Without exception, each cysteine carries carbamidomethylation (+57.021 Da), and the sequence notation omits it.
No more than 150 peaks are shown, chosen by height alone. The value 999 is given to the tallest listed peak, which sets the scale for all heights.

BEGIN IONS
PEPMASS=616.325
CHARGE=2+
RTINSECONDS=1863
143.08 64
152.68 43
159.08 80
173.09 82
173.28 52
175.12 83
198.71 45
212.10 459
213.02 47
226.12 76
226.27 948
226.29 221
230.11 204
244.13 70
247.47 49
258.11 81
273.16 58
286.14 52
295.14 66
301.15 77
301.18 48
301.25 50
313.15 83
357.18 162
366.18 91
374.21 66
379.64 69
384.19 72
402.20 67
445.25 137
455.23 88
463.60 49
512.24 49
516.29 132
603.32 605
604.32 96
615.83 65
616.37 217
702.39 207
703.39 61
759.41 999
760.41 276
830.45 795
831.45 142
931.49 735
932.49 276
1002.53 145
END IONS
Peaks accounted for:
| m/z | ion |
|---|---|
| 143.08 | internal AA |
| 159.08 | b2 |
| 173.09 | internal AT |
| 175.12 | y1 |
| 212.10 | b3-H2O |
| 226.12 | internal AAT-H2O |
| 230.11 | b3 |
| 244.13 | internal AAT |
| 273.16 | a4 |
| 301.15 | b4 |
| 374.21 | y4 |
| 384.19 | b5-H2O |
| 402.20 | b5 |
| 445.25 | y5 |
| 455.23 | b6-H2O |
| 512.24 | b7-H2O |
| 516.29 | y6 |
| 603.32 | y7 |
| 604.32 | y7+i |
| 702.39 | y8 |
| 703.39 | y8+i |
| 759.41 | y9 |
| 760.41 | y9+i |
| 830.45 | y10 |
| 831.45 | y10+i |
| 931.49 | y11 |
| 932.49 | y11+i |
| 1002.53 | y12 |
Interpretation: ASAATAGVSAAGAAR
Assignment confidence: firm, 99%
Chemical formula: C49H86N18O19; Calculated monoisotopic mass: 1230.6317 Da; Explained intensity: 72%; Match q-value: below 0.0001; Measured neutral mass: 1230.635 Da; Order not fixed by the main ion series: A1-S2, G12-A14

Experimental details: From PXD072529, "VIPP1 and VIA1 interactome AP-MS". Species listed for the study: Synechocystis sp. PCC 6803 and Chlamydomonas reinhardtii. The digestion used trypsin. The spectra were recorded with HCD fragmentation.